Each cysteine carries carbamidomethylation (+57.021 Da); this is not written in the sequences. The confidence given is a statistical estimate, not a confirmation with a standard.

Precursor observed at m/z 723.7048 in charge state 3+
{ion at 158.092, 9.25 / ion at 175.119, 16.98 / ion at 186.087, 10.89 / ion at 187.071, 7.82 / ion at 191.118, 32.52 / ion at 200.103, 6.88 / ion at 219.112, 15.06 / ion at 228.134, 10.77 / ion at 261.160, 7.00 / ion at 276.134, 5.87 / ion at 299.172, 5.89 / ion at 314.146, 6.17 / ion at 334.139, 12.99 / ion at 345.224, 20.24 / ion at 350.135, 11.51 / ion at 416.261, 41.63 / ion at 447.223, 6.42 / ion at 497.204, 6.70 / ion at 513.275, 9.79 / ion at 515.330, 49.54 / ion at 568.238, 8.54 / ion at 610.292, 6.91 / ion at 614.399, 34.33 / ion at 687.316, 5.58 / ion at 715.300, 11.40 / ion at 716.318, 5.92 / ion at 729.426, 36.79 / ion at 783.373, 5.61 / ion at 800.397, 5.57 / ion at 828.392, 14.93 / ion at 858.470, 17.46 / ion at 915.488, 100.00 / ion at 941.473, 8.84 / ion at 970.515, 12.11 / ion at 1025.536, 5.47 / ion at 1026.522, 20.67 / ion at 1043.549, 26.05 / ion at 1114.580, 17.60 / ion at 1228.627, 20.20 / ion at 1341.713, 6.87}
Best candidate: AFYGEFLINAQGEDVVAGIR 99%
PTMs: none
Precursor error: +1.1 ppm
Bonds covered: 14 of 19
Labelled peaks:
* 175.119 = y1
* 345.224 = y3
* 416.261 = y4
* 515.330 = y5
* 614.399 = y6
* 729.426 = y7
* 858.470 = y8
* 915.488 = y9
* 1043.549 = y10
* 1114.580 = y11
* 1228.627 = y12
* 1341.713 = y13
* 219.112 = b2
* 568.238 = b5
* 828.392 = b7
* 941.473 = b8
* 158.092 = y1-NH3
* 1025.536 = y10-H2O
* 1026.522 = y10-NH3
* 513.275 = y10-H2O++
* 191.118 = a2
* 800.397 = a7
* 186.087 = internal NA
* 187.071 = internal GE
* 200.103 = internal AQ
* 228.134 = internal IN
* 261.160 = internal FL
* 299.172 = internal INA
* 314.146 = internal NAQ
* 334.139 = internal GEF
* 350.135 = internal YGE
* 447.223 = internal GEFL
* 497.204 = internal FYGE

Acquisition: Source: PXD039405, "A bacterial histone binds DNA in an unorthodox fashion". Sample details: organism: Bdellovibrio bacteriovorus; material: cells; extract: whole cell extract; method: Q Exactive, HCD, 120 min gradient. Digestion protease: trypsin. The technique used to fragment the peptides was HCD.